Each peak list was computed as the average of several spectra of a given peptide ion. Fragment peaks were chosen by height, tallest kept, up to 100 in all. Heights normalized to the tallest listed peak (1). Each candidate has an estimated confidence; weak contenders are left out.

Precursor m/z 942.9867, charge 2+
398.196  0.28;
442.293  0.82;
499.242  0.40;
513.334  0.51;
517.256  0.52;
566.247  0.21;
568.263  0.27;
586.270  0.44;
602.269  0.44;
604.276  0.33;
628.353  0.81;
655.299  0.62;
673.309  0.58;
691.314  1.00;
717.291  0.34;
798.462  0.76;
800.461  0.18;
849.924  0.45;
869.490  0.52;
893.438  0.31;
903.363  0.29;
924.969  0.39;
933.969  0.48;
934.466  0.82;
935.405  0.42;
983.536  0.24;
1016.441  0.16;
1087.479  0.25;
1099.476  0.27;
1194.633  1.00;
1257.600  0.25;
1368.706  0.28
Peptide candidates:
1. VSQTTSSPNNAGIDAPVVK, 99%
Formula: C79H133N23O30 | Share of listed intensity explained: 77% | Bond coverage: 11 of 18
Annotated peaks:
- 1194.633: y(12)
- 691.314: b(7)
- 934.466: precursor-NH3++
- 442.293: y(4)
- 628.353: y(6)
- 798.462: y(8)
- 673.309: b(7)-H2O
- 517.256: b(5)
- 869.490: y(9)
- 513.334: y(5)
- 933.969: precursor-H2O++
- 849.924: y(17)++
- 586.270: b(6)-H2O
- 499.242: b(5)-H2O
- 604.276: b(6)
- 893.438: y(18)++
- 1368.706: y(14)
- 398.196: b(4)-H2O
- 1087.479: b(11)
- 1257.600: b(13)
- 983.536: y(10)
- 1016.441: b(10)

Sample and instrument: The origin of the sample is Zea mays. Fragmentation | CID.